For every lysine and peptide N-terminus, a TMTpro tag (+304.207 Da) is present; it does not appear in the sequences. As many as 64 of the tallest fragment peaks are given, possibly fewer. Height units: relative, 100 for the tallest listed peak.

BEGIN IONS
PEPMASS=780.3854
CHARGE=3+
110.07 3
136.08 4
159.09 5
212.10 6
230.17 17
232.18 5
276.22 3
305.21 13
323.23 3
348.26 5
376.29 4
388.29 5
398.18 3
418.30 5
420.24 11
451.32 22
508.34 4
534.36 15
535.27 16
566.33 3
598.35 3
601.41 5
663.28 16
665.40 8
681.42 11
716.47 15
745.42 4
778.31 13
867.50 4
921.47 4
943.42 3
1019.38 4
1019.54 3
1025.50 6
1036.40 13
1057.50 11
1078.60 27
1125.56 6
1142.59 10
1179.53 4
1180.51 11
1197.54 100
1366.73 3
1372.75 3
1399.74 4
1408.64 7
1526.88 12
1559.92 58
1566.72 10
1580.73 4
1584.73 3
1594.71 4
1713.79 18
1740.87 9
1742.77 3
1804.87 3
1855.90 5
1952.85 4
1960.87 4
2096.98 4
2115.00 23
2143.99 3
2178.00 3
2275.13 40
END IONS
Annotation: 451.32 -> y(1) | 598.35 -> y(2) | 745.42 -> y(3) | 1142.59 -> y(6) | 1804.87 -> y(12) | 420.24 -> b(1) | 535.27 -> b(2) | 1025.50 -> b(6) | 1197.54 -> b(8) | 1408.64 -> b(10) | 1594.71 -> b(11) | 534.36 -> y(2)-CH4SO | 681.42 -> y(3)-CH4SO | 867.50 -> y(4)-CH4SO | 1078.60 -> y(6)-CH4SO | 1740.87 -> y(12)-CH4SO | 1855.90 -> y(13)-CH4SO | 1179.53 -> b(8)-H2O | 1180.51 -> b(8)-NH3 | 1566.72 -> a(11) | 398.18 -> int PNW | 136.08 -> immonium Y | 159.09 -> immonium W | 305.21 -> whole tag
Call: N[Deamidated]DGNYRGDPNWFM[Oxidation]K
Confidence in the match: 99%
Close rivals: none close
Formula: C91[13C]14H153N23[15N]4O31S
Bond coverage: 8 of 13
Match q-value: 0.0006
Source protein: Transgelin (Tagln, P37804)
Residues: 141-154
Species: Mus musculus
Observed mass: 2338.134 Da

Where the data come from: Sample origin: Mus musculus. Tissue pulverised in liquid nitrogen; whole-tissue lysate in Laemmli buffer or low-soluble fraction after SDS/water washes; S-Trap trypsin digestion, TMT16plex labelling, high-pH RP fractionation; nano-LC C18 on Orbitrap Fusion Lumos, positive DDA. Experimental condition: strain: C57BL/6J; genotype: wild type; mixed in run: ages 6, 15, 24 and 30 months. Proteolytic enzyme: trypsin. MS/MS acquired on Orbitrap Fusion Lumos.